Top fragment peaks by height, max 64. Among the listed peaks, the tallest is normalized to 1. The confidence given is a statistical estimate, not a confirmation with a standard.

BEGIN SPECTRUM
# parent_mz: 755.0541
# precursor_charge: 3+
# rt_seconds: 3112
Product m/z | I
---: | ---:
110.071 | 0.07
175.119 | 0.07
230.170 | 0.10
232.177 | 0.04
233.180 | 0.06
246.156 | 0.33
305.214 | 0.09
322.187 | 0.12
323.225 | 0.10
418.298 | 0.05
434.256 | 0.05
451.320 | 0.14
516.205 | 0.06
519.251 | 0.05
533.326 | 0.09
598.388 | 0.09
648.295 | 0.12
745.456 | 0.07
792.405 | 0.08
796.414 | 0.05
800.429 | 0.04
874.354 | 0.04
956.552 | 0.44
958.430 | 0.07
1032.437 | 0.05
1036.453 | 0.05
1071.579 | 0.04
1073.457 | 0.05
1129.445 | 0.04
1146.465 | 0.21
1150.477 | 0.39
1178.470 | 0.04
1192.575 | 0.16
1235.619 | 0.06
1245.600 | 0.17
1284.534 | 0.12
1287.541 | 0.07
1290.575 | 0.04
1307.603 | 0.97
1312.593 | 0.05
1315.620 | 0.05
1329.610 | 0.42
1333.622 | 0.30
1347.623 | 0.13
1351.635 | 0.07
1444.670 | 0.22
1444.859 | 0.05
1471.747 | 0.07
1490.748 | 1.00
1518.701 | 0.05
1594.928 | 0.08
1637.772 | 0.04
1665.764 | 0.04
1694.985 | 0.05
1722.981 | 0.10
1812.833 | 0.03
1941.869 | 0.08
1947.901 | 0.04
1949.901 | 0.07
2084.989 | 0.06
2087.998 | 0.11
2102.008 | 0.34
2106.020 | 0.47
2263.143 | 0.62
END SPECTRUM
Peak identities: 451.32 y1; 598.39 y2; 745.46 y3; 956.55 y5; 1071.58 y6; 1471.75 y9; 434.26 b1; 792.41 b5; 1192.58 b8; 1307.60 b9; 1518.70 b11; 1665.76 b12; 1812.83 b13; 1290.58 b9-NH3; 1637.77 a12; 2263.14 parent; 516.21 internal DRED; 305.21 whole tag
Peptide call: (tmtpro)-EAATDREDDPNFFK(tmtpro) (confidence 99%)
Mods: a TMTpro tag on the N-terminus and a TMTpro tag on K14; Theoretical neutral mass: 2262.1414 Da; Matched intensity: 33%; Bond coverage: 7 of 13; From protein: Glutamate dehydrogenase 1, mitochondrial (Glud1, P10860); Residues: 55-68; Organism: Rattus norvegicus; Residues the ladder does not order: A2-D5, R6-D8, P10-N11

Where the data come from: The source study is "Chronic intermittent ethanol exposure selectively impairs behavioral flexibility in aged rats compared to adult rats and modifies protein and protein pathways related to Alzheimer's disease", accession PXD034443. Sample origin: Rattus norvegicus. Experimental condition: material: hippocampus; time: aged (70 weeks old at start); tmt mix: ethanol gavage and water gavage rats; fraction: 14. Proteolysis: trypsin. Acquisition instrument: Q Exactive HF.